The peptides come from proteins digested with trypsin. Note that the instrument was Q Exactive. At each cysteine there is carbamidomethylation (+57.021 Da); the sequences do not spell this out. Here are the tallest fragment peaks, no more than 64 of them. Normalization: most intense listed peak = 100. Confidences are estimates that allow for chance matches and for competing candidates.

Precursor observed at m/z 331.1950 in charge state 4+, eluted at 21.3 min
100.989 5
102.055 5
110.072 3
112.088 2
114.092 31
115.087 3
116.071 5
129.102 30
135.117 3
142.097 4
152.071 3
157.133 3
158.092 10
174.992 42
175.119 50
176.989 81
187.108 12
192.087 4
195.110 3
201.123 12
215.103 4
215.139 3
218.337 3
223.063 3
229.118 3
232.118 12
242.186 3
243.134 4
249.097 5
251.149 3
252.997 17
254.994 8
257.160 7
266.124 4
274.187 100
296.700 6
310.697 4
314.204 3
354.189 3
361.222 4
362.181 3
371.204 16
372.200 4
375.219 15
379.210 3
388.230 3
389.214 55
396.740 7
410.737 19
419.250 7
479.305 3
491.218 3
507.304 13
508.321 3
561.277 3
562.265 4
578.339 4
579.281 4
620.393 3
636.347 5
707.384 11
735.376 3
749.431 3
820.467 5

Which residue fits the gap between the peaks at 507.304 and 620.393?
Observed difference: 113.089. Matching residue: leucine or isoleucine (L/I). Residue mass: 113.084.

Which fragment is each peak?
mz,ion
175.119,y(1) +R
274.187,y(2) +V
389.214,y(3) +D
195.110,y(3)^2+
242.186,b(2) +LK
507.304,b(4) +QH
620.393,b(5) +I
310.697,b(5)^2+
749.431,b(6) +E
375.219,b(6)^2+
820.467,b(7) +A
410.737,b(7)^2+
158.092,y(1)-17
257.160,y(2)-17
371.204,y(3)-18
479.305,a(4)
187.108,int. DV-28
201.123,int. ID-28
215.103,int. DV
215.139,int. IE-28
229.118,int. ID
243.134,int. IE
251.149,int. HI
266.124,int. QH
379.210,int. QHI
102.055,immonium E
110.072,immonium H
112.088,immonium R-17

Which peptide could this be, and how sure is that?
LKQHIEAIDVR
Match confidence: 0.99

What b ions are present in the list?
b2, b4, b5, b6 and b7.